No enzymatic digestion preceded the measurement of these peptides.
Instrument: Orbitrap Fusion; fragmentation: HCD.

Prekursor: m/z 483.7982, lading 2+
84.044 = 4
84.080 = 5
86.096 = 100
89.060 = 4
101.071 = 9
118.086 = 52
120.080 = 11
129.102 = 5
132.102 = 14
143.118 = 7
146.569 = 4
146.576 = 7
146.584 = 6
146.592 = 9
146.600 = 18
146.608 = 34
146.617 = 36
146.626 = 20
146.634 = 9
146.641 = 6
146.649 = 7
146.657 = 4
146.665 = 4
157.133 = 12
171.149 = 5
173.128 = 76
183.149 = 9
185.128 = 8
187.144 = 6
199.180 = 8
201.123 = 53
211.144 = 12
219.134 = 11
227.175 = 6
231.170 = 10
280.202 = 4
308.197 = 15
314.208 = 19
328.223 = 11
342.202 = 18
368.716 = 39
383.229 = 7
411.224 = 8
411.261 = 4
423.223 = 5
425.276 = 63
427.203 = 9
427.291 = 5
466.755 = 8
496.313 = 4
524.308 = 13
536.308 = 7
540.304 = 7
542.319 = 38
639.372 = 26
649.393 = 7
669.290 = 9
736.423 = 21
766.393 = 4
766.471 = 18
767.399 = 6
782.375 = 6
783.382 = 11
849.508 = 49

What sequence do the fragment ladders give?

Converting the precursor at m/z 483.7982 (2+) to neutral mass gives 965.582 Da.

With water plus a proton (19.018) as the starting point, the y ladder from the C-terminus reads:
y1 118.086: +99.068 = V
y2 231.170: +113.084 = L/I
y3 328.223: +97.053 = P
y4 425.276: +97.053 = P
y5 540.304: +115.028 = D
y7 766.471: +226.167 = tentatively L/I + L/I
From the last y ion to the intact peptide (MH+): 200.12 = a gap, perhaps L/I + S, or T + V

b series, N-terminal end first, starting from the mass of a proton (1.007):
b2 201.123: +200.116 = a gap, perhaps L/I + S, or T + V
b3 314.208: +113.085 = L/I
b4 427.291: +113.083 = L/I
b5 542.319: +115.028 = D
b6 639.372: +97.053 = P
b7 736.423: +97.051 = P
b8 849.508: +113.085 = L/I
Step from the last b ion to MH+ less water: 99.07 = V

Together the steps give [200.116]LLDPPLV, with each open stretch written as its mass. L = Leu or Ile.

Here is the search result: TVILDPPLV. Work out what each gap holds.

TV weighs 200.116, for the gap of 200.116.
Its calculated mass is 965.580 Da, and the precursor gives 965.582.

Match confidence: confident, 99%
Marked peaks:
* 86.096 = Imm-L/I
* 118.086 = y1
* 173.128 = a2
* 183.149 = internal-PL-CO
* 199.180 = internal-IL-CO
* 201.123 = b2
* 211.144 = internal-PL
* 227.175 = internal-IL
* 231.170 = y2
* 308.197 = internal-PPL
* 314.208 = b3
* 328.223 = y3
* 342.202 = internal-ILD
* 423.223 = internal-LDPP
* 425.276 = y4
* 427.291 = b4
* 524.308 = b5-H2O
* 540.304 = y5
* 542.319 = b5
* 639.372 = b6
* 736.423 = b7
* 766.471 = y7
* 849.508 = b8